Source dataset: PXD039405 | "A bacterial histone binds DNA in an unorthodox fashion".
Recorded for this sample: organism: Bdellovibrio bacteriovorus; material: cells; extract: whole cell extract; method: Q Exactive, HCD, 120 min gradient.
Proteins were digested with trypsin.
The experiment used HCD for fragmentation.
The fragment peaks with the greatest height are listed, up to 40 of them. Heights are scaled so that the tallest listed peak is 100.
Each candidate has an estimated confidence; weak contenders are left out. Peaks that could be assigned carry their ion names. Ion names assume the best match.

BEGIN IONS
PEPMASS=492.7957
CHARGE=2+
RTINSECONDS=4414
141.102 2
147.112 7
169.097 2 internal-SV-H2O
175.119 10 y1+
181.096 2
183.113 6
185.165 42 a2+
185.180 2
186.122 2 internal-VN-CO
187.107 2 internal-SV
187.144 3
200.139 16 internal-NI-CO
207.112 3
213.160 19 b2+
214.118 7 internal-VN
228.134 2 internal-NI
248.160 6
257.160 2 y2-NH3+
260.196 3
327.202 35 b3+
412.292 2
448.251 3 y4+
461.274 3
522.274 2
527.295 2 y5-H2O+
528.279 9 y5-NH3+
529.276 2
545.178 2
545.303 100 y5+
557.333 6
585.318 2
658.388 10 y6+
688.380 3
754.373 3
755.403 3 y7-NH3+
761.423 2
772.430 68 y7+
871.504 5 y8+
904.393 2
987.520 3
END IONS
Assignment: LVNIPSSVR
Probability correct: 90%
Other possibilities: IVNIPSSVR (confidence 10%)
Formula: C43H77N13O13
Monoisotopic mass: 983.5764 Da
Precursor error: +0.5 ppm
Intensity explained: 84%
Neutral mass: 983.577 Da